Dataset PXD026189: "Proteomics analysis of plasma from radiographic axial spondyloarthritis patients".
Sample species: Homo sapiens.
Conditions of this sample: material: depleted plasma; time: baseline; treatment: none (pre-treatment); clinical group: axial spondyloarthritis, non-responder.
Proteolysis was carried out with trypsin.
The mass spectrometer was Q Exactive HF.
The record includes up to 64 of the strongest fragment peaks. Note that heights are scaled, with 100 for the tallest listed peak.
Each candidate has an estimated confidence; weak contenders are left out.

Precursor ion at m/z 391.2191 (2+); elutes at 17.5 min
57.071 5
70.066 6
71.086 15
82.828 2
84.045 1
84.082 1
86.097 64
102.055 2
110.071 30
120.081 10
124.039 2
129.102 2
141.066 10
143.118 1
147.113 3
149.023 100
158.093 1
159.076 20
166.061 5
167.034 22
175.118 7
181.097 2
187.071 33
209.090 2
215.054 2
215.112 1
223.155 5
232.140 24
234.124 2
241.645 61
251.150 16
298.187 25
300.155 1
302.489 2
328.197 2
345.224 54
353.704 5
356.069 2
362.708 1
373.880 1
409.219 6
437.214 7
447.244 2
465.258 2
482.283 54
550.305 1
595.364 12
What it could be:
#1 GEIHLGR: confident
PTMs: none
Chemical formula: C33H56N12O10
Error: -0.8 ppm
Intensity explained: 69%
Source protein: Complement component C9 (C9, P02748)
Location: 299-305
Taxon: Homo sapiens
Identified fragments:
imm E-H2O 84.045
imm L/I 86.097
imm E 102.055
imm H 110.071
y1-NH3 158.093
a2 159.076
y1 175.118
b2 187.071
y2-NH3 215.112
int. IH-CO 223.155
y2 232.140
y4 2+ 241.645
int. IH 251.150
y5 2+ 298.187
b3 300.155
y3-NH3 328.197
y3 345.224
y6-H2O 2+ 353.704
y6 2+ 362.708
a4 409.219
b4 437.214
y4-NH3 465.258
y4 482.283
y5 595.364